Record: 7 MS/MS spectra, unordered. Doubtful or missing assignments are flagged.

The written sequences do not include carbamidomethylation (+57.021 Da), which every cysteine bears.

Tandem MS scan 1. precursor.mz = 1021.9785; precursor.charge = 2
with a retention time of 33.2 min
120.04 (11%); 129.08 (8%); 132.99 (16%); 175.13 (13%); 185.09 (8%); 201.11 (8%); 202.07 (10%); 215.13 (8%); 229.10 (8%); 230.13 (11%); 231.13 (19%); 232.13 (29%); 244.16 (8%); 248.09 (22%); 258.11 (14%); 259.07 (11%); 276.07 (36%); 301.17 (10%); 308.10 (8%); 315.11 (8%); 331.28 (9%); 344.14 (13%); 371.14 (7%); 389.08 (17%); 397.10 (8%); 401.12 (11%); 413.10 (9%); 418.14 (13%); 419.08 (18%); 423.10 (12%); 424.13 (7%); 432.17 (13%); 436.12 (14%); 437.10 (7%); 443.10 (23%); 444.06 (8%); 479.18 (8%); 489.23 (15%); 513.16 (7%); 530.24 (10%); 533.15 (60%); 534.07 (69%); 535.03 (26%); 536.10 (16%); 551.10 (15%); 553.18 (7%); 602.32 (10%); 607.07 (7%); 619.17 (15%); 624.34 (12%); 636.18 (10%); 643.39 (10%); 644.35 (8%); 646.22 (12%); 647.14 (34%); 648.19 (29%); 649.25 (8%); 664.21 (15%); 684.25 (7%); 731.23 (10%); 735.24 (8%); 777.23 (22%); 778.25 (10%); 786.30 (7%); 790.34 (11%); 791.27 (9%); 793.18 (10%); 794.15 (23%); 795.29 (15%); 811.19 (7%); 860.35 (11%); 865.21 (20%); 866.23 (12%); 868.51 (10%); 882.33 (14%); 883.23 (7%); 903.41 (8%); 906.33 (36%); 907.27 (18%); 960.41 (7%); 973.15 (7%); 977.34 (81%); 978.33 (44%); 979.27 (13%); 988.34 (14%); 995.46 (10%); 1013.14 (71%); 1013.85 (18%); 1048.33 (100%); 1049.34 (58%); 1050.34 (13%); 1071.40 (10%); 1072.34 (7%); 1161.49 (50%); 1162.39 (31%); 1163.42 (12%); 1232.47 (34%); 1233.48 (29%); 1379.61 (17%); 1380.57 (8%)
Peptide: QFCDLFALAAEEDTTVGR (confidence 99%)
Measured neutral mass: 2041.942 Da | Residues whose order the peaks leave open: Q1-F2, T15-V16
Marked peaks: y10 = 1048.33 | y9 = 977.34 | parent-H2O²⁺ = 1013.14 | b4-NH3 = 534.07 | y5 = 533.15 | y10+i = 1049.34 | y11 = 1161.49 | y9+i = 978.33 | b2 = 276.07 | y8 = 906.33 | y12 = 1232.47 | b5-NH3 = 647.14 | y11+i = 1162.39 | y6 = 648.19 | y12+i = 1233.48 | y2 = 232.13 | b4-NH3+i = 535.03 | b6-NH3 = 794.15 | y7 = 777.23 | a2 = 248.09 | b7-NH3 = 865.21 | b3-NH3 = 419.08 | y8+i = 907.27 | y13 = 1379.61 | b5 = 664.21 | b4 = 551.10 | b6-NH3+i = 795.29 | y9²⁺ = 489.23 | b3 = 436.12 | b7 = 882.33 | y1 = 175.13 | y4 = 432.17 | b7-NH3+i = 866.23 | b5-H2O = 646.22 | imm. F = 120.04 | b6-H2O = 793.18 | b8 = 995.46 | y7+i = 778.25 | a5 = 636.18 | y6+i = 649.25 | y2-NH3 = 215.13 | y13+i = 1380.57 | b6 = 811.19 | y9-NH3 = 960.41 | b7+i = 883.23

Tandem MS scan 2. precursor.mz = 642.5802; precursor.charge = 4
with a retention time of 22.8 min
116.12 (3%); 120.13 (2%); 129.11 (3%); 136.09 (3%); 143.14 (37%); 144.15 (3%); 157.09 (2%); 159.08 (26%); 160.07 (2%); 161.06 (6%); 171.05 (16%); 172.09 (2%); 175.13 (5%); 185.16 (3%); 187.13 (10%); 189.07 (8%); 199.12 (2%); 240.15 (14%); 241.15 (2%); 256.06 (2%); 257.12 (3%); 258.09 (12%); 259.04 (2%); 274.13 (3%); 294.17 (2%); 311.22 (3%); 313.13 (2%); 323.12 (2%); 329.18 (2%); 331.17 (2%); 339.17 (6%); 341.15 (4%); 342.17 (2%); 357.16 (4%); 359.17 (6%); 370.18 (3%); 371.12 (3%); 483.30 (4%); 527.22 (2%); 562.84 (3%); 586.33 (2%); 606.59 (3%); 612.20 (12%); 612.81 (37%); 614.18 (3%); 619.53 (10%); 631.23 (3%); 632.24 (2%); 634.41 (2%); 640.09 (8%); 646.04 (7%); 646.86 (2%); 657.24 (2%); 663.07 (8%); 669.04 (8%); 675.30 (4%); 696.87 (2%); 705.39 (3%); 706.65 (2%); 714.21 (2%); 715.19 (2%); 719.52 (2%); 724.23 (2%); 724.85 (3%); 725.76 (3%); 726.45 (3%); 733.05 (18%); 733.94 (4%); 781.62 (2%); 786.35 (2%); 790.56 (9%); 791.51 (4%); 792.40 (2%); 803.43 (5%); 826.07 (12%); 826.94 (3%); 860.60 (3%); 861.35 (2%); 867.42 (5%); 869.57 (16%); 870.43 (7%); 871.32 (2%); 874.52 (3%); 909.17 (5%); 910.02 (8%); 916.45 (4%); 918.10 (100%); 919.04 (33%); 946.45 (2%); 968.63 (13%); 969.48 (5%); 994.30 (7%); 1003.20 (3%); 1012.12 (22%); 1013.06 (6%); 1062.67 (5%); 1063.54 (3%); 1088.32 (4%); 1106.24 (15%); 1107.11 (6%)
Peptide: GISVSTSTPSADQVLNHLEHYRR (confidence 99%)
Measured neutral mass: 2566.292 Da | Residues whose order the peaks leave open: G1-I2, Q13-V14, L15-E19, H20-Y21
Marked peaks: y15²⁺ = 918.10 | a2 = 143.14 | y15³⁺ = 612.81 | y17²⁺ = 1012.12 | y11²⁺ = 733.05 | y14²⁺ = 869.57 | b2 = 171.05 | y19²⁺ = 1106.24 | b3-H2O = 240.15 | y16²⁺ = 968.63 | y13²⁺ = 826.07 | b3 = 258.09 | y9²⁺ = 619.53 | y12²⁺ = 790.56 | y10²⁺ or y17-H2O³⁺ = 669.04 | b4-H2O = 339.17 | y18²⁺ = 1062.67 | y1 = 175.13 | b4 = 357.16 | y4 = 631.23 | imm. Y = 136.09 | y2 = 331.17

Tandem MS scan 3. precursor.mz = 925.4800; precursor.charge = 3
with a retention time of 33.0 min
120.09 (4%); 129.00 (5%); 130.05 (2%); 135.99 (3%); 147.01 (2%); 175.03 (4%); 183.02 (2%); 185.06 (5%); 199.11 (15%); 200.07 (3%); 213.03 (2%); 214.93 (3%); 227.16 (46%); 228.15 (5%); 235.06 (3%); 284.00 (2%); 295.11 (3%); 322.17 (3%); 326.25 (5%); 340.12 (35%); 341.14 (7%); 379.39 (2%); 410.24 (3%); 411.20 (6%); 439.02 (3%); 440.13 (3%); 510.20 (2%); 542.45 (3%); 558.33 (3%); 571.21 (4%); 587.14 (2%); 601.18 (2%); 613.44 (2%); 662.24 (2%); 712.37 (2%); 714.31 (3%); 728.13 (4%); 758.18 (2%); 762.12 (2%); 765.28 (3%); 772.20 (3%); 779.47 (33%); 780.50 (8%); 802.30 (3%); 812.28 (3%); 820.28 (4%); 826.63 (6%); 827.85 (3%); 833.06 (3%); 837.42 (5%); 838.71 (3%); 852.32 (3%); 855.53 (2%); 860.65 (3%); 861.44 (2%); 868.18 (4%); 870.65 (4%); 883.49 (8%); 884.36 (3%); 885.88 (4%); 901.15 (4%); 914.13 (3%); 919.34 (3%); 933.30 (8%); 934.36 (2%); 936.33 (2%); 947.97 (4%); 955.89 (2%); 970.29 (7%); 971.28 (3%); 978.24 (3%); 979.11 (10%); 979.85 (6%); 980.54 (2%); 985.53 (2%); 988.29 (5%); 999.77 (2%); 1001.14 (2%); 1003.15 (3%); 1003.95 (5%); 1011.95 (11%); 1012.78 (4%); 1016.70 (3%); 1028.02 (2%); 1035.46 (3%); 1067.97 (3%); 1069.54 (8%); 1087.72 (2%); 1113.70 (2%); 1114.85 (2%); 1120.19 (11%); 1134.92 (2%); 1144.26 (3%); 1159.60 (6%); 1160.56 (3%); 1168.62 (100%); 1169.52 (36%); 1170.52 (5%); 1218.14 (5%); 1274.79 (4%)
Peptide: ILLVPTDQEIESVFSDETAENLRR (confidence 99%)
Measured neutral mass: 2773.418 Da | Residues whose order the peaks leave open: T6-D7, Q8-E20, N21-R23
Marked peaks: y20²⁺ = 1168.62 | b2 = 227.16 | b3 = 340.12 | y20³⁺ = 779.47 | a2 = 199.11 | y17²⁺ = 1011.95 | y19²⁺ = 1120.19 | imm. F = 120.09 | y1 = 175.03 | y4 = 558.33

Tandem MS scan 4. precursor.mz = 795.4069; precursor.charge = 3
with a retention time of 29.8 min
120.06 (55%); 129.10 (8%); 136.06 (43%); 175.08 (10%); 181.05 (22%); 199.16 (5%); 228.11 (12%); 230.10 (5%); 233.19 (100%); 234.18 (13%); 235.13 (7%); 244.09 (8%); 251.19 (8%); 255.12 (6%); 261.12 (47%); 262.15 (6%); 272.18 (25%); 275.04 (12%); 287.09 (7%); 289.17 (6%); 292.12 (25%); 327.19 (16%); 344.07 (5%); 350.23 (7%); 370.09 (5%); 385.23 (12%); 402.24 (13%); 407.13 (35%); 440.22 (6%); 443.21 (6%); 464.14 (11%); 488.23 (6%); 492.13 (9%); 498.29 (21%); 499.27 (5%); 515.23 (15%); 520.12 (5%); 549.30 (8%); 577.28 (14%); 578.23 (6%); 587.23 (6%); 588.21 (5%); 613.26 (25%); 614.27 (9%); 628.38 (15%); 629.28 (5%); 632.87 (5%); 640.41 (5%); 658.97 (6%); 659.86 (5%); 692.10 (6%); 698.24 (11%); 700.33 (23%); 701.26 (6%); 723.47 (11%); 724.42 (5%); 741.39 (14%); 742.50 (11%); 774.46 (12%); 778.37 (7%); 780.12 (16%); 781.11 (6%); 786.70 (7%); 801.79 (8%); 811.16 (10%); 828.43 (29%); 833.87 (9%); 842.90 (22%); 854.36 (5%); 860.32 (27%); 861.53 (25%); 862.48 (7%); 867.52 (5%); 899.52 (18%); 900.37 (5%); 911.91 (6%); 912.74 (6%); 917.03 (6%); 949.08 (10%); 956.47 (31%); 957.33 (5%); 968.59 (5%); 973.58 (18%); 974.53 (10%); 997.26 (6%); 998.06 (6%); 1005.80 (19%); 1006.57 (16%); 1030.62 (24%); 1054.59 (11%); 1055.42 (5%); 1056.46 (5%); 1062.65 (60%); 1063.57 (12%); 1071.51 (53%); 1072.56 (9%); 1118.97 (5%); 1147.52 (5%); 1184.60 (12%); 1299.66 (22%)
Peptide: FIINVIHPTNDM(ox)LCSDIIPR (confidence 99%)
Measured neutral mass: 2383.199 Da | Residues whose order the peaks leave open: I6-H7, P8-M12, C14-S15
Marked peaks: a2 = 233.19 | y18²⁺ = 1062.65 | imm. F = 120.06 | b2 = 261.12 | y8-NH3 = 956.47 | y7 = 860.32 | y2 = 272.18 | y5 = 613.26 | y6 or b6 = 700.33 | y14²⁺ or b14²⁺ = 842.90 | y4 = 498.29 | y17²⁺ = 1005.80 | y8 = 973.58 | y15²⁺ = 899.52 | y13²⁺ = 774.46 | y3 = 385.23 | y8+i = 974.53 | y16²⁺ = 949.08 | y1 = 175.08 | b14-H2O²⁺ or y14-H2O²⁺ = 833.87 | y5+i = 614.27 | y2-NH3 = 255.12 | b5 = 587.23 | b4 = 488.23 | y8-NH3+i = 957.33 | y19²⁺ = 1118.97 | y4+i = 499.27

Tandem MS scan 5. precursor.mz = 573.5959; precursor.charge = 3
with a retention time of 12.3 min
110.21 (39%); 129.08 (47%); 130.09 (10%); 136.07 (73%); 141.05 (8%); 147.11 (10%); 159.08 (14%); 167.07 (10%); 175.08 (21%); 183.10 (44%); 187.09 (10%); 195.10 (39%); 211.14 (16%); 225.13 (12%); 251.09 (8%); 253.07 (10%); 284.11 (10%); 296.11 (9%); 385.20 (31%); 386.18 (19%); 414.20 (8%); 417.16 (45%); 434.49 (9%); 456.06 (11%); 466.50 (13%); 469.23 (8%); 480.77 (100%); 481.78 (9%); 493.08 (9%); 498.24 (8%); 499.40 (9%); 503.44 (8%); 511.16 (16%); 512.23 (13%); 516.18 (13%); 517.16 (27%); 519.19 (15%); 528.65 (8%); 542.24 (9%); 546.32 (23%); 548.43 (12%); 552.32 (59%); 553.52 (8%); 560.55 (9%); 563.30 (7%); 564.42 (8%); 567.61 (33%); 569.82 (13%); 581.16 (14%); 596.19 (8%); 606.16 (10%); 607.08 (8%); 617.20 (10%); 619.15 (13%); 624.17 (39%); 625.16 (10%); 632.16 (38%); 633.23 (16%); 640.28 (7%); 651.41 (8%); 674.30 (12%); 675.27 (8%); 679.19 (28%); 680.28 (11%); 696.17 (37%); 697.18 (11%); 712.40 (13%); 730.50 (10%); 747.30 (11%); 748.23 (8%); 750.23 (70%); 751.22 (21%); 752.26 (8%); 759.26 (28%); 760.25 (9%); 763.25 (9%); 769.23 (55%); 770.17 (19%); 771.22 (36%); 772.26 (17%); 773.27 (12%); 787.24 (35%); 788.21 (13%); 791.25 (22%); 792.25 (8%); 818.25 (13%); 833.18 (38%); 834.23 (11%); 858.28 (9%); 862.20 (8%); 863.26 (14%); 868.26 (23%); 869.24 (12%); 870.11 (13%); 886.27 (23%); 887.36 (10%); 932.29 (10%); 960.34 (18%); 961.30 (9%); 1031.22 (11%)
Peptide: HGTGTGLYVHDMM(ox)QR (confidence 50%); or HGTGTGLYVHDM(ox)MQR (confidence 50%)
The fragments leave the site open.
Measured neutral mass: 1717.766 Da
Marked peaks (best match): imm. Y = 136.07 | b8-H2O = 769.23 | y6²⁺ = 417.16 | b2 = 195.10 | b7 = 624.17 | y6 = 833.18 | y5 = 696.17 | b8 = 787.24 | parent-H2O³⁺ = 567.61 | b8-H2O²⁺ = 385.20 | y5-NH3 = 679.19 | b9 = 886.27 | y14²⁺ = 791.25 | y1 = 175.08 | b8-H2O+i = 770.17 | b6 = 511.16 | y4 = 581.16 | y12²⁺ = 712.40 | b11²⁺ = 569.82 | y7²⁺ = 466.50 | b8+i = 788.21 | y5+i = 697.18 | y5-NH3+i = 680.28 | y6+i = 834.23 | b7+i = 625.16 | b9+i = 887.36 | y7 = 932.29 | b7-H2O = 606.16 | b6-H2O = 493.08 | b3 = 296.11

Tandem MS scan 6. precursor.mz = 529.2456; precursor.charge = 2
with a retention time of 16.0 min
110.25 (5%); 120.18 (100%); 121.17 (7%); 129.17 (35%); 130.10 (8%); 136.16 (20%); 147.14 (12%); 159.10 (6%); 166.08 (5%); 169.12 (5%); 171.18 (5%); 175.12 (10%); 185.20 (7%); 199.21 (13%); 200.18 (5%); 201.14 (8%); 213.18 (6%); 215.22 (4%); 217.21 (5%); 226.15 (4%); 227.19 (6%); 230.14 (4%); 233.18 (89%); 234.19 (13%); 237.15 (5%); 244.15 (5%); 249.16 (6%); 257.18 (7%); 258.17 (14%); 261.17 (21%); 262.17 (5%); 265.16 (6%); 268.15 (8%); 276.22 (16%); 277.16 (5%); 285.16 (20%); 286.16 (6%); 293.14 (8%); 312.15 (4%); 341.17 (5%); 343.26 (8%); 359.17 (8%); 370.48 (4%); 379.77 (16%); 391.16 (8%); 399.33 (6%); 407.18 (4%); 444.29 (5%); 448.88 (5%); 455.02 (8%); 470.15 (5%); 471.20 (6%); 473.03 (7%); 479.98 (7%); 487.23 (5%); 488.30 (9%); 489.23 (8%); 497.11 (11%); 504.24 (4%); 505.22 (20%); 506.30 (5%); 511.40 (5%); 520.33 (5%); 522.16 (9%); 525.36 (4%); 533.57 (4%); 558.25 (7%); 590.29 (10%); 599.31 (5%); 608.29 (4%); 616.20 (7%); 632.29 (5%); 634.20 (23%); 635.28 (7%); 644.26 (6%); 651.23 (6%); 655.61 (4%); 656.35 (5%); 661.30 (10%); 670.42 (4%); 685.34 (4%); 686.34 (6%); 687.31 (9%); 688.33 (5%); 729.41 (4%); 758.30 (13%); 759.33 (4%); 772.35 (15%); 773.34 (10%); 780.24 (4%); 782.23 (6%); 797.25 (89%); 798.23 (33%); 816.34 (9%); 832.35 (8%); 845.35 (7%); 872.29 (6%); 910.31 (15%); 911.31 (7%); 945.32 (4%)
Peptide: FLYENDEK (confidence 99%)
Measured neutral mass: 1056.477 Da | Residues whose order the peaks leave open: none
Marked peaks: y6 = 797.25 | a2 = 233.18 | y1-H2O = 129.17 | y6+i = 798.23 | y5 = 634.20 | b2 = 261.17 | imm. Y = 136.16 | y4 = 505.22 | y2 = 276.22 | y7 = 910.31 | y2-H2O = 258.17 | y1 = 147.14 | y3 = 391.16 | y5-H2O = 616.20 | y5+i = 635.28 | b6 = 782.23 | y4-H2O = 487.23 | y4+i = 506.30

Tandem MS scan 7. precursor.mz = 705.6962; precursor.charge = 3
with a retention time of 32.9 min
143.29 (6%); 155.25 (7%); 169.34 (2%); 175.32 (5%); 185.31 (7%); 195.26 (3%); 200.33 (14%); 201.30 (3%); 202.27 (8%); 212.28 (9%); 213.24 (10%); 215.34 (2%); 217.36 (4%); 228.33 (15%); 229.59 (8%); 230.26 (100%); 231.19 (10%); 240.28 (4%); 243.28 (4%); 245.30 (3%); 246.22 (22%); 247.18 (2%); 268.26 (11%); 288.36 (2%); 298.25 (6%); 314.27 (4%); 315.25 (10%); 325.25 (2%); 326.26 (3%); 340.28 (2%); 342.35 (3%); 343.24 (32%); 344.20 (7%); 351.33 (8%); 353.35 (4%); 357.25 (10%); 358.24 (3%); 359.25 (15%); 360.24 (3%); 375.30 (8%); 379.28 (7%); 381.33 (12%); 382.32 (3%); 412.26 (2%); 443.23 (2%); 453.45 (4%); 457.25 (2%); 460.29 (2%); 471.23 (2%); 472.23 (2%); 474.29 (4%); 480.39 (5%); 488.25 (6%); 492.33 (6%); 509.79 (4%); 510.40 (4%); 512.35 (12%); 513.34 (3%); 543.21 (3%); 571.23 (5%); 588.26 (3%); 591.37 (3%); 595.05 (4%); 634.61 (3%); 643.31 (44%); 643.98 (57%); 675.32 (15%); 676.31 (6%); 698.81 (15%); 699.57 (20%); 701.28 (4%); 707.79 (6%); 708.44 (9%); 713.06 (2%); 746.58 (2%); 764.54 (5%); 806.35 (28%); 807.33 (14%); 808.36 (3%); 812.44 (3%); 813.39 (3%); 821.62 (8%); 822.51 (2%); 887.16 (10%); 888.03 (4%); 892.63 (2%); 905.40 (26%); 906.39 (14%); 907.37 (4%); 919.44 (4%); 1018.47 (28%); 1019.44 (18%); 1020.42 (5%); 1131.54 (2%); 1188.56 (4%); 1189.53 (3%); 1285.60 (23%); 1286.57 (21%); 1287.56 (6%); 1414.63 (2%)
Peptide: DNIMNIEPGILVMYHSIR (confidence 99%)
Measured neutral mass: 2114.067 Da | Residues whose order the peaks leave open: D1-N2, I17-R18
Marked peaks: b2 = 230.26 | y11²⁺ = 643.31 | b3 = 343.24 | y6 = 806.35 | y8 = 1018.47 | y7 = 905.40 | y11 = 1285.60 | y11+i = 1286.57 | y8+i = 1019.44 | y5 = 675.32 | y12-H2O²⁺ = 698.81 | y6+i = 807.33 | y7+i = 906.39 | y4 = 512.35 | y15²⁺ = 887.16 | y3-H2O = 357.25 | a3 = 315.25 | y14²⁺ = 821.62 | y3 = 375.30 | b6²⁺ = 351.33 | y5+i = 676.31 | y13²⁺ = 764.54 | b6 = 701.28 | y10 = 1188.56 | b4 = 474.29 | y4+i = 513.34 | y10+i = 1189.53 | b5 = 588.26 | y9 = 1131.54 | y2 = 288.36 | y12 = 1414.63

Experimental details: The study's record names Drosophila melanogaster and Homo sapiens. Proteolysis: trypsin. The peptides were measured on Orbitrap Fusion. Low-resolution MS/MS; allow 0.5 m/z on fragment masses.